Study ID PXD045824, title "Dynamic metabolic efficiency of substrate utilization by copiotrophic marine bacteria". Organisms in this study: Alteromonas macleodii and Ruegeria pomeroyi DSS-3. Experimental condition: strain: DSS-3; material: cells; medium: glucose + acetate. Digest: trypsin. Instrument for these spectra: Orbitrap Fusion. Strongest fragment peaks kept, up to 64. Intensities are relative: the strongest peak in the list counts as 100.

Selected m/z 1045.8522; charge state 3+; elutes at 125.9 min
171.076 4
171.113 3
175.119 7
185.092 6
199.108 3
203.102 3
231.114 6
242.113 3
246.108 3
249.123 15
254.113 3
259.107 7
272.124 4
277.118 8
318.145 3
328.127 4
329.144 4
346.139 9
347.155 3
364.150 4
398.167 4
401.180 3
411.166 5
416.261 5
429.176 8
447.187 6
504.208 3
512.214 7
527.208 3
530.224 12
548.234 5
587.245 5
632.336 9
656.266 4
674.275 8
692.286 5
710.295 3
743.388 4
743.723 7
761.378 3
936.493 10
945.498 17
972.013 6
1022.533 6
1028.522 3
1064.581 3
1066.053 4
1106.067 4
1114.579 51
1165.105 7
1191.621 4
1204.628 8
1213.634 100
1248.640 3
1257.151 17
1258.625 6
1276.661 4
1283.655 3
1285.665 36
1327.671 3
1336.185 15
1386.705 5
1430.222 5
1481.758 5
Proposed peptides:
  EFSTTGSPTPSTAGGTVLERVDAIESELQR (very strong)
Modified residues: none
Molecular formula: C132H215N37O51
Calculated monoisotopic mass: 3134.5368 Da
Backbone bonds with an ion: 17 of 29
Organism: Ruegeria pomeroyi
Neutral mass: 3134.535 Da
Ion assignments: int PT-CO 171.113; y1+ 175.119; int SP 185.092; int PT 199.108; int TT 203.102; int GSP 242.113; int TGS 246.108; a2+ 249.123; b2-H2O+ 259.107; b2+ 277.118; b3-H2O+ 346.139; int STTG 347.155; b3+ 364.150; y3+ 416.261; b4-H2O+ 447.187; b5-H2O+ 548.234; y5+ 632.336; b7-H2O+ 692.286; b7+ 710.295; y6+ 761.378; y17++ 936.493; y8+ 945.498; y18++ 972.013; y19++ 1022.533; y20++ 1066.053; y21-NH3++ 1106.067; y21++ 1114.579; y22++ 1165.105; y23-H2O++ 1204.628; y23++ 1213.634; y24-NH3++ 1248.640; y24++ 1257.151; y25-H2O++ 1276.661; y25++ 1285.665; y26-NH3++ 1327.671; y26++ 1336.185; y27++ 1386.705; y28++ 1430.222